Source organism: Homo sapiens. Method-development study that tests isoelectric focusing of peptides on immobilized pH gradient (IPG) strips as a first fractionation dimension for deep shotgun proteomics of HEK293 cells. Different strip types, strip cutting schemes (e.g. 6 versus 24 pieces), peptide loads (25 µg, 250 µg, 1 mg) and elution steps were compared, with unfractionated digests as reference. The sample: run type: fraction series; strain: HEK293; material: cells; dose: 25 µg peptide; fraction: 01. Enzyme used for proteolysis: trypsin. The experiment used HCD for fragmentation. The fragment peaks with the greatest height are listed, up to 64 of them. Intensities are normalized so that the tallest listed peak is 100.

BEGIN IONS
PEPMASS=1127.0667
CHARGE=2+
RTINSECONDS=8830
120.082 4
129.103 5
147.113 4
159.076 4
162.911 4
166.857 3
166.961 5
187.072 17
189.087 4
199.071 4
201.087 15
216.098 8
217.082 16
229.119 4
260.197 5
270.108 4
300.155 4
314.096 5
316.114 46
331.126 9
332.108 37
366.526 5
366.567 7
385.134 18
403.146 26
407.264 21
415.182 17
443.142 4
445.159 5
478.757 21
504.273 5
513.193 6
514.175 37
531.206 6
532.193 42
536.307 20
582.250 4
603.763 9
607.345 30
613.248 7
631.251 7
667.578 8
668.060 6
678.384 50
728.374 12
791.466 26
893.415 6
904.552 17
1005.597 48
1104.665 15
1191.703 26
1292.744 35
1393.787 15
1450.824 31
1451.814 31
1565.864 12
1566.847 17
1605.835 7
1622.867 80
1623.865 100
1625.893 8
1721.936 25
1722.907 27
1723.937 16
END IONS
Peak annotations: 147.11 (y1 +K) | 260.20 (y2 +L) | 407.26 (y3 +F) | 536.31 (y4 +E) | 607.35 (y5 +A) | 678.38 (y6 +A) | 791.47 (y7 +L) | 904.55 (y8 +L) | 1005.60 (y9 +T) | 1104.67 (y10 +V) | 1191.70 (y11 +S) | 1292.74 (y12 +T) | 1393.79 (y13 +T) | 1450.82 (y14 +G) | 1622.87 (y16 +GD) | 1721.94 (y17 +V) | 217.08 (b2 +SQ(deam)) | 332.11 (b3 +D) | 403.15 (b4 +A) | 532.19 (b5 +E) | 631.25 (b6 +V) | 129.10 (y1-H2O) | 1605.84 (y16-NH3) | 199.07 (b2-H2O) | 314.10 (b3-H2O) | 385.13 (b4-H2O) | 514.18 (b5-H2O) | 613.25 (b6-H2O) | 189.09 (a2) | 159.08 (GT internal) | 187.07 (DA internal) | 201.09 (AE internal) | 229.12 (EV internal) | 300.16 (AEV internal) | 316.11 (Q(deam)DA internal) | 331.13 (GDGT internal) | 415.18 (DAEV internal) | 445.16 (Q(deam)DAE internal) | 120.08 (imm F) | 1623.87 (y16 13C)
Peptide: SQ(deam)DAEVGDGTTSVTLLAAEFLK, probability 0.99
Modified residues: deamidation on Q2
Molecular formula: C97H157N23O38
Precursor error: +5.7 ppm
Matched intensity: 79%
Protein's organism: Homo sapiens
Order not shown by the fragments: S1-Q2, G7-D8